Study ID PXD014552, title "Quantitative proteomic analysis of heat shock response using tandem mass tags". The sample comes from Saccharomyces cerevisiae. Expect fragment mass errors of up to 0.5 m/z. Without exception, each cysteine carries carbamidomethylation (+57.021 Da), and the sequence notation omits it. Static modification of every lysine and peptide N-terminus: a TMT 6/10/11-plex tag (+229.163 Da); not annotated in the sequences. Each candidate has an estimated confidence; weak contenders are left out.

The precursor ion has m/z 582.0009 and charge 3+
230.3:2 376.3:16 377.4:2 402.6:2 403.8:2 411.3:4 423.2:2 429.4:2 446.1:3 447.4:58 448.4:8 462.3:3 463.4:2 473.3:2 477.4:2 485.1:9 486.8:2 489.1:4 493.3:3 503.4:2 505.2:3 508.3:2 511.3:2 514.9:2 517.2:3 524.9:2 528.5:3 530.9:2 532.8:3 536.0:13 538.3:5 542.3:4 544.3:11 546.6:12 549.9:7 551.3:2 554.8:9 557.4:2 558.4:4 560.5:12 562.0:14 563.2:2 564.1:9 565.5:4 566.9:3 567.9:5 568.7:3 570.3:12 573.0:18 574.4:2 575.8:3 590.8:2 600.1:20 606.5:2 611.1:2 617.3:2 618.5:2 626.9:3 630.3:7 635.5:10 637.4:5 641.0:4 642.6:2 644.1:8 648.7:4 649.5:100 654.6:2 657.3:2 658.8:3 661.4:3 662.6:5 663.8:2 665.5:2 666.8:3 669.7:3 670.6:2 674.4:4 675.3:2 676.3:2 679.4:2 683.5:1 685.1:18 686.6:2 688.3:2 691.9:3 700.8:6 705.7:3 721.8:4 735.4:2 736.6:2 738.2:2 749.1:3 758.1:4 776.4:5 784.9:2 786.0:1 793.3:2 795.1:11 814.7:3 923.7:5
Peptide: ALASGFFM(+15.99)QVAK
Assignment confidence: 99%
Close rivals: none in contention
Precursor error: +0.8 ppm
Bond coverage: 5 of 11
Taxon: Saccharomyces cerevisiae
Observed mass: 1742.981 Da
Identified fragments:
y(1)	376.3
y(1) iso1	377.4
y(2)	447.4
y(2) iso1	448.4
y(6)^2 or b(3)	485.1
b(8)^2	536.0
a(4)	544.3
y(3)	546.6
b(9)^2	600.1
b(10)^2	649.5
y(4)	674.4
y(4) iso1	675.3
b(11)^2	685.1
b(6)	776.4